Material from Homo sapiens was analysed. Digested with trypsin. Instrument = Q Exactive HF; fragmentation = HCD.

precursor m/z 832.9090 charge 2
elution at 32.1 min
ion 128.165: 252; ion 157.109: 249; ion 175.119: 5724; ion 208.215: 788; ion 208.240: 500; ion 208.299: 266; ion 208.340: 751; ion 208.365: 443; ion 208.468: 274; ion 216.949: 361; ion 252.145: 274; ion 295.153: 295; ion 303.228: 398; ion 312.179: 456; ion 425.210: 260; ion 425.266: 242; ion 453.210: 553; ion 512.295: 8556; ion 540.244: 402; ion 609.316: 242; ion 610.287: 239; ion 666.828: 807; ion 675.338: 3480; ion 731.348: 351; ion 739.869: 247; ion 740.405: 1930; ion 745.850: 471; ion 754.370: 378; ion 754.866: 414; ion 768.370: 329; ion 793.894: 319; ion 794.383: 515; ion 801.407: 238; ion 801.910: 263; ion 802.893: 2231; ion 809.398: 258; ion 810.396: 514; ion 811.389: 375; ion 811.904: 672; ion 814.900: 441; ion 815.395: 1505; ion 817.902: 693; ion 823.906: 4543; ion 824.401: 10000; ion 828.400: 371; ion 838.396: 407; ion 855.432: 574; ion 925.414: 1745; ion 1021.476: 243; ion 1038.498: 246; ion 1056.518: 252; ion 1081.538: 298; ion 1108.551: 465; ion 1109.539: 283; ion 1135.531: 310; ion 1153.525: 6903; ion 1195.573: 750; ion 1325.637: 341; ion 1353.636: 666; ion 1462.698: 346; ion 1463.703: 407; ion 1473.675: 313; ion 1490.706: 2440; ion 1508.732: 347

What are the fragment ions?
y1 +R (175.119), y2 +H (312.179), y3 +L (425.266), y4 +S (512.295), y6 +LD (740.405), y7 +D (855.432), y12(2+) (675.338), y13(2+) +E (739.869), b4 (453.210), b5 +S (540.244), b8 +GGR (810.396), b9 +D (925.414), b10 +L (1038.498), b11 +D (1153.525), b13 +SL (1353.636), b14 +H (1490.706), b14(2+) (745.850), y1-H2O (157.109), y2-NH3 (295.153), y5-H2O (609.316), y5-NH3 (610.287), y10-NH3 (1108.551), y11-NH3 (1195.573), y12-NH3(2+) (666.828), y13-NH3(2+) (731.348), b10-NH3 (1021.476), b14-NH3 (1473.675), a14 (1462.698), precursor-H2O(2+) (823.906), precursor-NH3(2+) (824.401), a14 iso1 (1463.703)

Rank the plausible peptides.
VSEHSGGRDLDSLHR (prob. 0.99)